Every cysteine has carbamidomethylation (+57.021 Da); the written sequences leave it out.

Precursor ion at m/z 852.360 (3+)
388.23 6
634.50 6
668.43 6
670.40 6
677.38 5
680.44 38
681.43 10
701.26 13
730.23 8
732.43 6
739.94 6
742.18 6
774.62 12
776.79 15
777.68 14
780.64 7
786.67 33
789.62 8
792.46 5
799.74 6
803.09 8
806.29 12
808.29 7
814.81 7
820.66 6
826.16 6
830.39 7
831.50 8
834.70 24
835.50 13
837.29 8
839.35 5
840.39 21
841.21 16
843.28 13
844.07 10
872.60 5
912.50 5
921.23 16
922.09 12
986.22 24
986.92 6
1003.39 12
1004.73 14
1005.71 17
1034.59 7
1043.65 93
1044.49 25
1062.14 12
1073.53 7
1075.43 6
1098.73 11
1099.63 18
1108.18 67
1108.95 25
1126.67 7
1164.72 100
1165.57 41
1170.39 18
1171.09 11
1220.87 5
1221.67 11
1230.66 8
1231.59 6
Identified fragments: 634.50 is y6 | 1075.43 is y9 | 806.29 is y13^2+ | 921.23 is y15^2+ | 986.22 is y16^2+ | 1043.65 is y17^2+ | 1108.18 is y18^2+ | 1164.72 is y19^2+ | 776.79 is y19^3+ | 1221.67 is y20^2+ | 1073.53 is b9
Candidates:
1. LNLEDEDDEYDEYYDNGSTKK [0.99]
Monoisotopic mass: 2554.0507 Da; Backbone bonds with an ion: 10 of 20; Observed mass: 2554.058 Da; Order not shown by the fragments: Y10-E12, Y13-D15, N16-K21

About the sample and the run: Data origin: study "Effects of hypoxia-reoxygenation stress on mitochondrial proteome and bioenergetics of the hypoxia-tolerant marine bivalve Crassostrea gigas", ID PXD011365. Species sampled: Magallana gigas. Recorded for this sample: material: gill mitochondria; extract: phosphoprotein-enriched mitochondrial proteins. Proteins were digested with trypsin. Fragment m/z values are accurate only to about 0.5.